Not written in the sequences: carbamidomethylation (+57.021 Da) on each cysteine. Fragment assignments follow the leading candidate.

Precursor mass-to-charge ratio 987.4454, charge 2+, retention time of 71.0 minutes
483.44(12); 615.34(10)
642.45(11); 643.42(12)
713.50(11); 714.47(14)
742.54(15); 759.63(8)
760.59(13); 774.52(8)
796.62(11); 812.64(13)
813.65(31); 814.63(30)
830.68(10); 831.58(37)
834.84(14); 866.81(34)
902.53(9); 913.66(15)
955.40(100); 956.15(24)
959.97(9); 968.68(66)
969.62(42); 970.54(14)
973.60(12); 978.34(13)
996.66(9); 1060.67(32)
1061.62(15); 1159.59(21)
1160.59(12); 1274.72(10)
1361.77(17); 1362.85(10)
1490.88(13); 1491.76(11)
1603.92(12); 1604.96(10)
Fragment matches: 483.44 b4; 774.52 y5; 796.62 b7-H2O; 814.63 b7; 866.81 y14^2+; 902.53 y6; 913.66 b8; 973.60 y7; 978.34 precursor-H2O^2+; 1060.67 y8; 1061.62 y8 iso1; 1159.59 y9; 1160.59 y9 iso1; 1274.72 y10; 1361.77 y11; 1362.85 y11 iso1; 1490.88 y12; 1491.76 y12 iso1; 1603.92 y13; 1604.96 y13 iso1
Possible peptides: {"IQKLESDVSAQM[+15.9949]EYCR picked at isotope +1": "20%", "IQKLESDVSAQ[+0.9840]M[+15.9949]EYCR": "15%"}

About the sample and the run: The sample material stems from Homo sapiens. Recorded for this sample: material: carotid atherosclerotic plaque tissue; clinical group: carotid atherosclerosis; method: SDS-PAGE in-gel tryptic digest, label-free LC-MS/MS; fraction: gel band 1. Proteins were cut into peptides with trypsin. Method used for fragmentation: CID. Fragment tolerance: 0.5 m/z.